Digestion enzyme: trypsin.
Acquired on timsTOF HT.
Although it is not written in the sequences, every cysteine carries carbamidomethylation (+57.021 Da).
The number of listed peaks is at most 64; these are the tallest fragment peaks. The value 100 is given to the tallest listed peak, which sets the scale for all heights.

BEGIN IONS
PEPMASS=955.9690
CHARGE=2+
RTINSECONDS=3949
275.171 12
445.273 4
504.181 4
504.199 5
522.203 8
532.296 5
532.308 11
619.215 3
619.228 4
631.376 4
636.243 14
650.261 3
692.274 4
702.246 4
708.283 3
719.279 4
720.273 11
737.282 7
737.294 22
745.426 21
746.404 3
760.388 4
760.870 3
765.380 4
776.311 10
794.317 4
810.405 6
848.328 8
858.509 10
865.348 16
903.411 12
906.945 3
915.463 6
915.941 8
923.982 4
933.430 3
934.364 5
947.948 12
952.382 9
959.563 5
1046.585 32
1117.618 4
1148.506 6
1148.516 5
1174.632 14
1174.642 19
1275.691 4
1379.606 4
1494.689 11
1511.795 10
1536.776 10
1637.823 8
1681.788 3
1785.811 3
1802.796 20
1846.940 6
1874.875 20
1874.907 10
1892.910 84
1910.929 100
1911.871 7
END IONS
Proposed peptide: [Formyl]-FNTMNTGASTINVSGLGAK 65%; alternatively FNT[Formyl]MNTGASTINVSGLGAK 10%
Too few site-determining ions to place the modification firmly.
Peak annotations (top candidate):
275.171	y3
445.273	y5
504.199	b4-H2O
522.203	b4
532.308	y6
619.215	b5-NH3
631.376	y7
636.243	b5
719.279	b6-H2O
720.273	b6-NH3
737.294	b6
745.426	y8
776.311	b7-H2O
794.317	b7
848.328	b8-NH3
858.509	y9
865.348	b8
934.364	b9-H2O
952.382	b9
959.563	y10
1046.585	y11
1117.618	y12
1148.506	b11-H2O
1174.642	y13
1275.691	y14
1379.606	b13
1910.929	precursor